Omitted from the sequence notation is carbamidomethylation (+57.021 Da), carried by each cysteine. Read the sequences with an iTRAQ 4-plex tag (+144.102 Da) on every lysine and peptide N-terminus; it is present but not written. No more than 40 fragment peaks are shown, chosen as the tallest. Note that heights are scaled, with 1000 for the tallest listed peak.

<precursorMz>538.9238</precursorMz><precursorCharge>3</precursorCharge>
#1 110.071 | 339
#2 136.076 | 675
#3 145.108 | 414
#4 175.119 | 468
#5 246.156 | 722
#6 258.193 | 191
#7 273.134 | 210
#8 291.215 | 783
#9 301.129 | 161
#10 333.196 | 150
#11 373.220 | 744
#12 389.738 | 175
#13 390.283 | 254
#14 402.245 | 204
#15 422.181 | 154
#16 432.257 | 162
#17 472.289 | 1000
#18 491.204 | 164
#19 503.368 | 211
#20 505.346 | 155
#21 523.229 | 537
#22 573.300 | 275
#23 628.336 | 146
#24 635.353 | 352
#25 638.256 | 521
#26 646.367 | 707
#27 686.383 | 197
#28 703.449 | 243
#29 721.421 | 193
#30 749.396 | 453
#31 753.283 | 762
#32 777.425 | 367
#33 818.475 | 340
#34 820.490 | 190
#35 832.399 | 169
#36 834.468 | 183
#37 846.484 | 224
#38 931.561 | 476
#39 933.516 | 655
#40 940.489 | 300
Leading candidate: VEVYNIDDTCSR - 99%
Formula: C64[13C]3H107N18[15N]O25S
Monoisotopic mass: 1613.7477 Da
Matched intensity: 42%
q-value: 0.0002
Species: Mus musculus
Annotated peaks: 136.076: imm Y, 145.108: whole tag, 175.119: y1, 373.220: b2, 422.181: y3, 472.289: b3, 523.229: y4, 635.353: b4, 638.256: y5, 749.396: b5, 753.283: y6

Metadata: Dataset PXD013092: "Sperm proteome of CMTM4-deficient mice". Sample: Mus musculus. The protease here was trypsin. The data come from Q Exactive.